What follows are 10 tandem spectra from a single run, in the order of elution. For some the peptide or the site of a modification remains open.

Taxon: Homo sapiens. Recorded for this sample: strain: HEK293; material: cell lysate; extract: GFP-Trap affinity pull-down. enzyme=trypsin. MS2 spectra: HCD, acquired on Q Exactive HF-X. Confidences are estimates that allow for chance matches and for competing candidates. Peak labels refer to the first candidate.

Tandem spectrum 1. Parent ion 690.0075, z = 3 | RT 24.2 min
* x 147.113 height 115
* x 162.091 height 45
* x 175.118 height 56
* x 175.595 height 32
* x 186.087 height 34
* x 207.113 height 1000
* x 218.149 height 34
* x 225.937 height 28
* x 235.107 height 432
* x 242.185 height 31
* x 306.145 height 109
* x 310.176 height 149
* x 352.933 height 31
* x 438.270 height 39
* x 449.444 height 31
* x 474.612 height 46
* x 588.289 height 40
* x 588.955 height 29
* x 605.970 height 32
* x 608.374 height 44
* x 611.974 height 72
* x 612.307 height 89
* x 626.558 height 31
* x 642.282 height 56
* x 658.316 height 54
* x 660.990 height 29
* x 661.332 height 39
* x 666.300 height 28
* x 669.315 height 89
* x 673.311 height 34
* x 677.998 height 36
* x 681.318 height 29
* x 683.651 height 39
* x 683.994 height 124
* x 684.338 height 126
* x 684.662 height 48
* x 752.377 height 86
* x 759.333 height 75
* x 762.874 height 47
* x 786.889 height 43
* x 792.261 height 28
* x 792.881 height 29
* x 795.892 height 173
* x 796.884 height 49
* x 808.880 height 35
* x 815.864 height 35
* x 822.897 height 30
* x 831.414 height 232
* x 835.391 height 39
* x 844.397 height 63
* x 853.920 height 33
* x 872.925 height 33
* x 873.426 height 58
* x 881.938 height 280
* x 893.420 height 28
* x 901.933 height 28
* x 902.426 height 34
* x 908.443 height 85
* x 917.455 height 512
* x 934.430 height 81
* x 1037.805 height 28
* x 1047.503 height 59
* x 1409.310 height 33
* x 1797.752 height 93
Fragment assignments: y1 +K at 147.11, y2 +Y at 310.18, y3 +K at 438.27, y5 +GL at 608.37, y12^2 at 752.38, y13^2 +S at 795.89, y14^2 +A at 831.41, y15^2 +T at 881.94, y16^2 +A at 917.46, y16^3 at 611.97, b2 +SF at 235.11, b3 +A at 306.15, b12^2 at 666.30, b14^2 +EG at 759.33, y13-H2O^2 at 786.89, y14-NH3^2 at 822.90, y15-H2O^2 at 872.93, y15-NH3^2 at 873.43, y16-H2O^2 at 908.44, a2 at 207.11, internal LK at 242.19, y16^3 M+1 at 612.31
Assignment: SFATASHRNTEEEGLKYK, firm, 99%
Molecular formula: C89H138N26O31; Mass error: -0.7 ppm; Protein's organism: Homo sapiens

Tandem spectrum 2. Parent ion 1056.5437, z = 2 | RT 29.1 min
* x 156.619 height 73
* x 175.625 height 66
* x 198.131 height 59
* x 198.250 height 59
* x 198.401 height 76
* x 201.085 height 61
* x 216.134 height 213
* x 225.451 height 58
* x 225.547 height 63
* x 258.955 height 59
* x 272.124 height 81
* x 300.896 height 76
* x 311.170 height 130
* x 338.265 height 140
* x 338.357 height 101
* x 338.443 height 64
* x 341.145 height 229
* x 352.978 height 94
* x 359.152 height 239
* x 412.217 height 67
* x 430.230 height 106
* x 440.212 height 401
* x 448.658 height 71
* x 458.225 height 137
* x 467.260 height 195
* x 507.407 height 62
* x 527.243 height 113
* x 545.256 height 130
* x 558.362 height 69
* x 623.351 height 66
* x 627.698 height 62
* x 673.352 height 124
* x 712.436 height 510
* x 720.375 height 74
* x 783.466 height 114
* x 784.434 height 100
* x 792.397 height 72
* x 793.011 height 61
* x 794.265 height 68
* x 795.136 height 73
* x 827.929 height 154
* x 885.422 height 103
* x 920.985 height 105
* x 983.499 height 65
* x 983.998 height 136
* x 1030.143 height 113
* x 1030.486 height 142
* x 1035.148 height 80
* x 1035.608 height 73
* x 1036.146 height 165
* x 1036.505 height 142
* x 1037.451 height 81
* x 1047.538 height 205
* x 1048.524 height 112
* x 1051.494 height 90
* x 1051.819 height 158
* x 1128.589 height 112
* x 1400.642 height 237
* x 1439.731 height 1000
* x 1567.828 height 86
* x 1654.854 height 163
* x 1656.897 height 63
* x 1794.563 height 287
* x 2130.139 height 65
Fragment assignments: y5 at 558.36, y7 +PG at 712.44, y8 +A at 783.47, y11 +SEE at 1128.59, y14 +PDV at 1439.73, y14^2 at 720.38, y15 +K at 1567.83, y15^2 at 784.43, y16 +S at 1654.85, y16^2 at 827.93, y18^2 +SV at 920.99, b3 +AAE at 272.12, b4 +S at 359.15, b5 +V at 458.23, b6 +S at 545.26, b7 +K at 673.35, b9 +PD at 885.42, b14 at 1400.64, b20^2 at 983.50, b4-H2O at 341.15, b5-H2O at 440.21, b6-H2O at 527.24, a5 at 430.23, prec-H2O^2 at 1047.54, internal AE at 201.09, internal SK at 216.13, internal PGPSK at 467.26, b20^2 M+1 at 984.00
Assignment: AAESVSKPDVSEEAPGPSKVK, firm, 99%
Molecular formula: C90H150N24O34; Mass error: -0.8 ppm; Protein's organism: Homo sapiens

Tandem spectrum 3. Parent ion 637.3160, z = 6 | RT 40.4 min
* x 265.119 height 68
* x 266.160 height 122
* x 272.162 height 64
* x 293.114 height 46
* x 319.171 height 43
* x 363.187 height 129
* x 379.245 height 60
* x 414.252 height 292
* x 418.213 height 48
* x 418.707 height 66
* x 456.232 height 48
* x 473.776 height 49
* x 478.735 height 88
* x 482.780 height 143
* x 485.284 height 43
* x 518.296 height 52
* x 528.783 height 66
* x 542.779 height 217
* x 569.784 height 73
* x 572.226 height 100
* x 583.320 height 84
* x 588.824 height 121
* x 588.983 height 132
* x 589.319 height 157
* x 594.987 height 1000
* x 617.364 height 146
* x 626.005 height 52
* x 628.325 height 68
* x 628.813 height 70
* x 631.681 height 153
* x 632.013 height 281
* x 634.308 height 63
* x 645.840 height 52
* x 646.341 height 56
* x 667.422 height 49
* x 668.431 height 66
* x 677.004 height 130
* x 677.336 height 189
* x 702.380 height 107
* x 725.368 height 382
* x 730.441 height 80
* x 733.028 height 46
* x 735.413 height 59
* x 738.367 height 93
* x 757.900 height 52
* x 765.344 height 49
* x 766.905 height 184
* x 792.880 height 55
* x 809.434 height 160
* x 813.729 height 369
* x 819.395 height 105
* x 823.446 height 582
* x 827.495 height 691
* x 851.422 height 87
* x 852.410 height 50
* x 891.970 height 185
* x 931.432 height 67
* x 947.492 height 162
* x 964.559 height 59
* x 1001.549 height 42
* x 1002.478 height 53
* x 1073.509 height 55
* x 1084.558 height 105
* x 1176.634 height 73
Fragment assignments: y3 +GSR at 319.17, y4 +H at 456.23, y7 +PAT at 725.37, y7^2 at 363.19, y11^2 at 569.78, y12^2 +E at 634.31, b5 at 583.32, b17^3 at 677.00, b19^3 +PS at 738.37, b21^3 +PE at 813.73, b22^3 +I at 851.42, y8-H2O^2 at 418.21, y8-NH3^2 at 418.71, b17^3 M+1 at 677.34
Assignment: TDRPLPENPYHSRPRPDPSPEIEGDLQPATHGSR, good, 90%
Molecular formula: C163H252N52O55; Mass error: +0.1 ppm; Protein's organism: Homo sapiens
Looks chimeric with: KHLEINPDHPIVETLR/3 at m/z 637.69, with b2 at 266.16, b3 at 379.25, y4 at 518.30, y5 at 617.36, y6 at 730.44, b6 at 735.41, y7 at 827.50, b8 at 947.49, y8 at 964.56, b9 at 1084.56, y10 at 1176.63

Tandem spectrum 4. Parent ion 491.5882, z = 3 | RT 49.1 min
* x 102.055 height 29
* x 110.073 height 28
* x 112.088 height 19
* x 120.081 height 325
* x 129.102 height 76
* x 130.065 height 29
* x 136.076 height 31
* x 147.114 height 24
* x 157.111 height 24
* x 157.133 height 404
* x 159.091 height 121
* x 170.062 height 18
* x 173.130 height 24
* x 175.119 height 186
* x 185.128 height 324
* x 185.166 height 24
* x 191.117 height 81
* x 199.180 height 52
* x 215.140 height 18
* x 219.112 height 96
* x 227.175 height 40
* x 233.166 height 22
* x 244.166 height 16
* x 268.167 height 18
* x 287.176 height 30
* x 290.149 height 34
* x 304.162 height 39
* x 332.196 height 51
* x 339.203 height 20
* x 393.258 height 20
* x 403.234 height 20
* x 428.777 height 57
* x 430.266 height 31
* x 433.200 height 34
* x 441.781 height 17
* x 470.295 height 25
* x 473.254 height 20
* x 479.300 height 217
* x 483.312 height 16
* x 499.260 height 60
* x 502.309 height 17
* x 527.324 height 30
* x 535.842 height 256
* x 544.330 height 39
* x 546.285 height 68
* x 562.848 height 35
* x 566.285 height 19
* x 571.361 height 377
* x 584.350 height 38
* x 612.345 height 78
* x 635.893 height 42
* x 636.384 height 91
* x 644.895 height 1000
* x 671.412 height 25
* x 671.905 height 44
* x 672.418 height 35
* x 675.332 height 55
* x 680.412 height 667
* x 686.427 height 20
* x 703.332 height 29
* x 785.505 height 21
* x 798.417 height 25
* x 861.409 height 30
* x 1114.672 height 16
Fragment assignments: y1 +R at 175.12, y2 +E at 304.16, y3 +E at 433.20, y4 +L at 546.29, y5 +E at 675.33, y6 +W at 861.41, b5 at 499.26, b6 +I at 612.35, b7 +W at 798.42, a6 at 584.35, imm. E at 102.06, imm. W at 159.09
Assignment: AREAAIWELEER, good, 90%
Molecular formula: C64H101N19O21; Mass error: +0.6 ppm; Protein's organism: Homo sapiens
Looks chimeric with: IAFAITAIKGVGRR/3 at m/z 491.64, with b2 at 185.13, b3 at 332.20, b4 at 403.23, y5 at 544.33, y7 at 785.51

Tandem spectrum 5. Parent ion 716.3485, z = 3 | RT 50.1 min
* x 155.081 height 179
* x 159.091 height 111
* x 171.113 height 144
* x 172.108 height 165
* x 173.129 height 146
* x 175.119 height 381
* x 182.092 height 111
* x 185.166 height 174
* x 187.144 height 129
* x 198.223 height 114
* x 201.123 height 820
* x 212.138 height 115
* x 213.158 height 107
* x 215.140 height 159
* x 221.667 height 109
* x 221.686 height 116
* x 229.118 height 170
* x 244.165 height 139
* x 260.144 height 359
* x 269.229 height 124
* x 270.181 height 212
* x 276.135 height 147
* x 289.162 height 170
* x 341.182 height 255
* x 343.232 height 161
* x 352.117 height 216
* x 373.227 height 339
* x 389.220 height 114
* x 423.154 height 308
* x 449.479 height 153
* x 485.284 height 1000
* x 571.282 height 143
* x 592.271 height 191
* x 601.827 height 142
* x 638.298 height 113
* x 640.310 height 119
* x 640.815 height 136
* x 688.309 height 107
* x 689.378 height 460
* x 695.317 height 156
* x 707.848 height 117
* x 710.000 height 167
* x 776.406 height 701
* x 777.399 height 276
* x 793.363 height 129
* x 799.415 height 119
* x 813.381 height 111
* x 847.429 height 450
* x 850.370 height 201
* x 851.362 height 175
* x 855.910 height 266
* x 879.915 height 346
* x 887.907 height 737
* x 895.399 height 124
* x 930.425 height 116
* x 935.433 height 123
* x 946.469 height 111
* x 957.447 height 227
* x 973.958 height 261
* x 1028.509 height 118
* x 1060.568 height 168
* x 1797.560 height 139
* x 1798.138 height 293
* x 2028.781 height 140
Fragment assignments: y8 at 957.45, y15^2 at 887.91, y15^3 at 592.27, b2 +MK at 260.14, b3 +I at 373.23, b8 at 930.43, y15-CH4SO^2 at 855.91, y16-H2O^2 at 935.43, b12-NH3^2 at 695.32
Assignment: MKIPPSEM[Oxidation]FLSETDKYSK, tentative, 55%; else M[Oxidation]KIPPSEMFLSETDKYSK, speculative, 5%; else something else, tentative, 40%
These differ only in where the modification sits.

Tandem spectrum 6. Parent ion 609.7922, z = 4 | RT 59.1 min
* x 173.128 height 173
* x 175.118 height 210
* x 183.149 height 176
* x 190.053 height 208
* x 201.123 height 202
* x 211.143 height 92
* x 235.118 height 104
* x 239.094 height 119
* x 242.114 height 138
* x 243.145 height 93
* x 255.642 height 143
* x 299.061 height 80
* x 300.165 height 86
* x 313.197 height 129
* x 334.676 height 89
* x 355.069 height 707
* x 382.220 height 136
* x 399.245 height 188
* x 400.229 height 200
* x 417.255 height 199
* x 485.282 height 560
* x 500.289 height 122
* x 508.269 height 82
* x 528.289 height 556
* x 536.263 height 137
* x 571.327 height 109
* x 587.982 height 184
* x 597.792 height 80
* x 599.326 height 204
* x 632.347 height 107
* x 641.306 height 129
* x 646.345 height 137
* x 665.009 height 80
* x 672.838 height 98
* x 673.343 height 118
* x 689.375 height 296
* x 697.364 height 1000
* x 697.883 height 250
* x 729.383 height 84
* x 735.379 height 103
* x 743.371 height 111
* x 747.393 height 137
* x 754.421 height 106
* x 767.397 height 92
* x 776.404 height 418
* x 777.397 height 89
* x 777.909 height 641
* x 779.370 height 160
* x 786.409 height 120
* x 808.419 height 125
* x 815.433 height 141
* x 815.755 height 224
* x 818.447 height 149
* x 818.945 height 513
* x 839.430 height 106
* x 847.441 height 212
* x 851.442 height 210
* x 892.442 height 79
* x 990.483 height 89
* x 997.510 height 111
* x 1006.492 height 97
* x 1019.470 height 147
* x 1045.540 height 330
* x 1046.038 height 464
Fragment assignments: y1 +R at 175.12, y5 at 646.35, y6 +T at 747.39, y8 +NE at 990.48, y10^2 +GF at 597.79, y11^2 +S at 641.31, y6-H2O at 729.38, b7-H2O at 779.37, b8-H2O at 892.44, b9-H2O at 1006.49
Assignment: EGEPRIDINMSGFNETDDLKR, good, 90%
Molecular formula: C101H162N30O38S; Mass error: +0.4 ppm; Protein's organism: Homo sapiens

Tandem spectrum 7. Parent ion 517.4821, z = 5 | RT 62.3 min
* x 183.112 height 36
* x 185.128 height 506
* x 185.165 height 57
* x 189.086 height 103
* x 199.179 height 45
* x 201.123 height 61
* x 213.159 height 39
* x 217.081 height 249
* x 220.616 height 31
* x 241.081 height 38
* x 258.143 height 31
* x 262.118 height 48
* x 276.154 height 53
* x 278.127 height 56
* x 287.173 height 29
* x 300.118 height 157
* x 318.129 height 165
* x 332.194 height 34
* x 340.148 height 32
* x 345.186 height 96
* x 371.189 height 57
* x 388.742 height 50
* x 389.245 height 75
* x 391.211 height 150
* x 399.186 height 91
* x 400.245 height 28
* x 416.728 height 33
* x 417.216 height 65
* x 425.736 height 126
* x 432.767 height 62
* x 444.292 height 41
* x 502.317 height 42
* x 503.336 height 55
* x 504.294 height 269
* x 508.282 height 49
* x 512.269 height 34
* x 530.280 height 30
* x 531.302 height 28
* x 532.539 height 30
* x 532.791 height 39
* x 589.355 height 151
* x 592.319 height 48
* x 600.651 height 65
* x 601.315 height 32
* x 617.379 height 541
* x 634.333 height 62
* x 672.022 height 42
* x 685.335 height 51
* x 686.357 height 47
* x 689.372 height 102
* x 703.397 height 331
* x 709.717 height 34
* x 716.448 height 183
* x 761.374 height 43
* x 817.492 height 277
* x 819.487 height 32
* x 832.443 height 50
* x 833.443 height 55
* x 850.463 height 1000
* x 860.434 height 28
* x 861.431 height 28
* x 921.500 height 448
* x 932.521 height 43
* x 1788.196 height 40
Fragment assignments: y4 at 444.29, y7^2 +GFK at 388.74, y10^2 +VAD at 531.30, y17^3 at 600.65, y18^3 +T at 634.33, y19^3 +L at 672.02, y20^3 +L at 709.72, b8 at 921.50, b2-H2O at 241.08, b3-H2O at 340.15
Assignment: EEVVLLTHGDSVDKVADGFKVVAR, good, 90%
Molecular formula: C114H187N31O37; Mass error: +1.4 ppm; Protein's organism: Homo sapiens
Looks chimeric with: TDTVLILCR/2 at m/z 517.29, with b2 at 217.08, y2 at 278.13, b3 at 318.13, y3 at 391.21, y4 at 504.29, b5 at 530.28, y5 at 617.38, y6 at 716.45, y7 at 817.49, y8 at 932.52

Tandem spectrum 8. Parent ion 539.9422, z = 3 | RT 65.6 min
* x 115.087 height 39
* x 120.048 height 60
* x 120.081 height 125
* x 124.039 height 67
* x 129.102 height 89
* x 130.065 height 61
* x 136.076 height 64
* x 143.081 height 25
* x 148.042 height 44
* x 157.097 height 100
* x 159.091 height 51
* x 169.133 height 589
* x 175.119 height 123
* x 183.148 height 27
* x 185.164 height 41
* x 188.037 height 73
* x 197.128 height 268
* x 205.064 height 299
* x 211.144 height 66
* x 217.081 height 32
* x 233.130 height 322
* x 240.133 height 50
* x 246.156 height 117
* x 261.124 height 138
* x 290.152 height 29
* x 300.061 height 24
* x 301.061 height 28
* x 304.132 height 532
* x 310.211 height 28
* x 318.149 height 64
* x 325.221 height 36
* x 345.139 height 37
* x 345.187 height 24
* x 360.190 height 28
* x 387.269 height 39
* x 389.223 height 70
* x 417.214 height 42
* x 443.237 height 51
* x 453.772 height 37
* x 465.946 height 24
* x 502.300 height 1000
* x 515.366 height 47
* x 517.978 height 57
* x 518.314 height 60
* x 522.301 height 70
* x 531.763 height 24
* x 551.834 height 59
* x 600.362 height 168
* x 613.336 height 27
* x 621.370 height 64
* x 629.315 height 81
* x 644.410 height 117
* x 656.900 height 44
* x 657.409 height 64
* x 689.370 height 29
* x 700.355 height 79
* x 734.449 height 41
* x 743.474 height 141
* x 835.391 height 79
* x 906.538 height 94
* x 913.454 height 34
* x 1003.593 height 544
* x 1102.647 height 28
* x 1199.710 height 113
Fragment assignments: y1 +R at 175.12, y4 +NGP at 443.24, y5 +W at 629.32, y6 +A at 700.36, y8 +NV at 913.45, b2 +AA at 143.08, a2 at 115.09, imm. F at 120.08, imm. W at 159.09
Assignment: AAGTGFTVNVAWNGPR, good, 90%
Molecular formula: C72H108N22O21; Mass error: -0.7 ppm; Protein's organism: Homo sapiens

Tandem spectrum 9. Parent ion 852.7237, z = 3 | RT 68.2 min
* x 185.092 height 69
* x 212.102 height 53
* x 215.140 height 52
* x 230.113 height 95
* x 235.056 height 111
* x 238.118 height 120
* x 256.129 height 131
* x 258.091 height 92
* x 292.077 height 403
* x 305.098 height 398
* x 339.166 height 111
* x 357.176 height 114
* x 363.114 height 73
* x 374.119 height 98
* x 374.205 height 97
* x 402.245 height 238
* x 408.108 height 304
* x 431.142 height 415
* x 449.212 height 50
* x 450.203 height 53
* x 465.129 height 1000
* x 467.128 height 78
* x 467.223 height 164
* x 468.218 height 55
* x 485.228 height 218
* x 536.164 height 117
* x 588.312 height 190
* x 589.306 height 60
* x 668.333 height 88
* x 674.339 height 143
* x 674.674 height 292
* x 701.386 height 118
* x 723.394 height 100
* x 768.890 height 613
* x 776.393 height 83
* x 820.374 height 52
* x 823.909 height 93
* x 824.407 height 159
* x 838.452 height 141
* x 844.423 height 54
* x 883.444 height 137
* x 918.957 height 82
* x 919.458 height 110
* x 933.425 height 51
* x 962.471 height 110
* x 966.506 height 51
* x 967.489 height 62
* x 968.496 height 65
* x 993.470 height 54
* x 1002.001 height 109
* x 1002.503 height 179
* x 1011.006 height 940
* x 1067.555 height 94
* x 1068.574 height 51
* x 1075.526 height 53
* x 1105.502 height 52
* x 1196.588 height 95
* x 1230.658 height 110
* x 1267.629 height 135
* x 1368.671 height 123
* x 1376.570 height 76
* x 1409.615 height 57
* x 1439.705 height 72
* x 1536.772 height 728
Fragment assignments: y3 +QVR at 402.25, y5 +AD at 588.31, y6 +I at 701.39, y7 +H at 838.45, y8 +Q at 966.51, y9 +T at 1067.56, y10 +E at 1196.59, y11 +A at 1267.63, y12 +T at 1368.67, y13 +A at 1439.71, y14 +P at 1536.77, y14^2 at 768.89, y16^2 +TQ at 883.44, y17^2 +A at 918.96, y18^2 +S at 962.47, y19^2 +P at 1011.01, b2 +[Acetyl]-MM at 305.10, b3 +C at 408.11, b4 +G at 465.13, b5 +A at 536.16, y15-H2O^2 at 823.91, y15-NH3^2 at 824.41, y19-H2O^2 at 1002.00, y19-NH3^2 at 1002.50, internal PS at 185.09, internal TQ-H2O at 212.10, internal TQ at 230.11, internal MC at 235.06, internal APS-H2O at 238.12, internal APS at 256.13, internal MCG at 292.08, internal PSAT at 357.18, internal MCGA at 363.11, y17^2 M+1 at 919.46
Assignment: [Acetyl]-MMCGAPSATQPATAETQHIADQVR, firm, 99%
Molecular formula: C104H170N32O37S3; Mass error: -2.9 ppm; Protein's organism: Homo sapiens

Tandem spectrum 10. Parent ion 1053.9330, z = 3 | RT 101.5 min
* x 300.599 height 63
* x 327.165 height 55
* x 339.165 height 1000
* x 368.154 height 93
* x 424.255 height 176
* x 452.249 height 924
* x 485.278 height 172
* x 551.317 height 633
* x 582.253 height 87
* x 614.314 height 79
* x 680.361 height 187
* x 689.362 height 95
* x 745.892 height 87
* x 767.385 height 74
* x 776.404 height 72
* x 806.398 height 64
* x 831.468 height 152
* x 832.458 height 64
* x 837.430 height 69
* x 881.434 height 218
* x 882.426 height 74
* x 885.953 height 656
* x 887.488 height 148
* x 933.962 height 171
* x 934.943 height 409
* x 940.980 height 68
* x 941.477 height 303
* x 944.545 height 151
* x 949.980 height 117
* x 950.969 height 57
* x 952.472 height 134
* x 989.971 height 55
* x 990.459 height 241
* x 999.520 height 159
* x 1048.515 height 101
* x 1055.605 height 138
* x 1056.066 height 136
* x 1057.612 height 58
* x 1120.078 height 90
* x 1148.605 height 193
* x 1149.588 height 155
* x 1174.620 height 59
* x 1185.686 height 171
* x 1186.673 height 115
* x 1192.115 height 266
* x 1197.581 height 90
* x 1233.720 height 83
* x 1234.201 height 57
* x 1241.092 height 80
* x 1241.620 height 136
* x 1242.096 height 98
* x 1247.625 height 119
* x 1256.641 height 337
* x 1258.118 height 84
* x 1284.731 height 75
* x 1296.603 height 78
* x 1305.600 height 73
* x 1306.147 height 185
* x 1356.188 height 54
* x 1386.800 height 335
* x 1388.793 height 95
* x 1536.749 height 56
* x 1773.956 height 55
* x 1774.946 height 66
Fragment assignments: y8 at 831.47, y9 +I at 944.55, y12 +GAI at 1185.69, y17 at 1773.96, y17^2 at 887.49, b3 +[Gln->pyro-Glu]-QQQ at 368.15, b5 +VD at 582.25, b12 at 1386.80, y17 M+1 at 1774.95
Assignment: [Gln->pyro-Glu]-QQQVDIPLRLLVPTQYVGAIIGKEGATIR, tentative, 60%; else something else, tentative, 40%